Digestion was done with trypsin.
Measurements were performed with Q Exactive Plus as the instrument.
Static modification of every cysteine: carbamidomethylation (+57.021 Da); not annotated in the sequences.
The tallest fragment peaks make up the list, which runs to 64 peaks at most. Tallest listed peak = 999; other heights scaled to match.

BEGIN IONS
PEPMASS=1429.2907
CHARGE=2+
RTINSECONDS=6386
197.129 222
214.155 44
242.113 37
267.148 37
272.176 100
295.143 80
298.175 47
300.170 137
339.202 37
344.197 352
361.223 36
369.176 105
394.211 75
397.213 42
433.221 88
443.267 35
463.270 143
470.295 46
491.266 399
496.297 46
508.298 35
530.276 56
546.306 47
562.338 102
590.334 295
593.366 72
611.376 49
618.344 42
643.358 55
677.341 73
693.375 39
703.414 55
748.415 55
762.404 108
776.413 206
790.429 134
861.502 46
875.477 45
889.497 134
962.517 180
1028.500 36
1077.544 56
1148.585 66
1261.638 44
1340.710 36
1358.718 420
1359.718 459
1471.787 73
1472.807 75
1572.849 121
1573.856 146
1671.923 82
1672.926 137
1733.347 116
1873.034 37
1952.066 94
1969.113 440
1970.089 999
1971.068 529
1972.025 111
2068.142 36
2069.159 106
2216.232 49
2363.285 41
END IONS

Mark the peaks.
618.34	y6
762.40	y8
875.48	y9
962.52	y10
1077.54	y11
1148.59	y12
1358.72	y14
1471.79	y15
1572.85	y16
1671.92	y17
1969.11	y20
2068.14	y21
300.17	b2
496.30	b4
643.36	b5
790.43	b6
889.50	b7
1340.71	y14-H2O
1952.07	y20-NH3
272.18	a2
861.50	a7
298.18	internal PSL
344.20	internal PVF
394.21	internal VFF
491.27	internal PVFF
590.33	internal PVFFV
611.38	internal PSLVTL
1359.72	y14 M+1
1573.86	y16 M+1
1672.93	y17 M+1

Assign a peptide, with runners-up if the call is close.
1) WLPVFFVPSLVTLPLADSLGSSAELAK 99%

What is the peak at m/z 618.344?
The peak at m/z 618.344 is the ion y6, which here means the last 6 residues (SAELAK), charge 1+.